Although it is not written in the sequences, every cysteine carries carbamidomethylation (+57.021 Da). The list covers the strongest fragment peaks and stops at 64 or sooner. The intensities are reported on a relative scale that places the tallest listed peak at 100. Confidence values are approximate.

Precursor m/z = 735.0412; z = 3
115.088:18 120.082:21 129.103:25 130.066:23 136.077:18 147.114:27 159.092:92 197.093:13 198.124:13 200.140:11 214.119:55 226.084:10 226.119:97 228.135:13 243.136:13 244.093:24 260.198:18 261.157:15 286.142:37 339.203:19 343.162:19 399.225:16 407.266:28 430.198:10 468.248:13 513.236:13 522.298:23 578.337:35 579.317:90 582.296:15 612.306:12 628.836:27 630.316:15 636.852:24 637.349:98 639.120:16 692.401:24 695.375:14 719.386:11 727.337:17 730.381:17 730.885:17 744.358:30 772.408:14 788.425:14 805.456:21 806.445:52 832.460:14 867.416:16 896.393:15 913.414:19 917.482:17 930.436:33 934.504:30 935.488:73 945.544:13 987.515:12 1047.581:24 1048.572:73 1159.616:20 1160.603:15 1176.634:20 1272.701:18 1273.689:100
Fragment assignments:
120.08 → immonium F
129.10 → y1-18
147.11 → y1
159.09 → immonium W
197.09 → b2-17
198.12 → int PQ-28
200.14 → int LN-28
214.12 → b2
226.08 → int NE-18
226.12 → int PQ
228.14 → int LN
243.14 → int LE
244.09 → int NE
260.20 → y2
286.14 → int IGN[Deamidated]
339.20 → int PQL
343.16 → b3
407.27 → y3
430.20 → b4
468.25 → y8(2+)
522.30 → y4
579.32 → y5
612.31 → b6-18
628.84 → y11-17(2+)
630.32 → b6
637.35 → y11(2+)
692.40 → y6
695.38 → int PQLENI
727.34 → b7-17
730.38 → y12(2+)
730.89 → y12(2+) isotope
744.36 → b7
806.45 → y7
913.41 → b8-17
917.48 → y8-18
930.44 → b8
935.49 → y8
1048.57 → y9
1159.62 → y10-17
1176.63 → y10
1273.69 → y11
Best match: VNESSLNWPQLENIGN[Deamidated]FIK
Assignment confidence: confident
Competing matches: nothing close
Calculated mass: 2202.0957 Da
Error: +2.8 ppm
Share of listed intensity explained: 77%
Measured neutral mass: 2202.102 Da
Order not shown by the fragments: V1-N2, S5-L6

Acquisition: Material from Homo sapiens was analysed. Cleaved with trypsin. The technique used to fragment the peptides was HCD.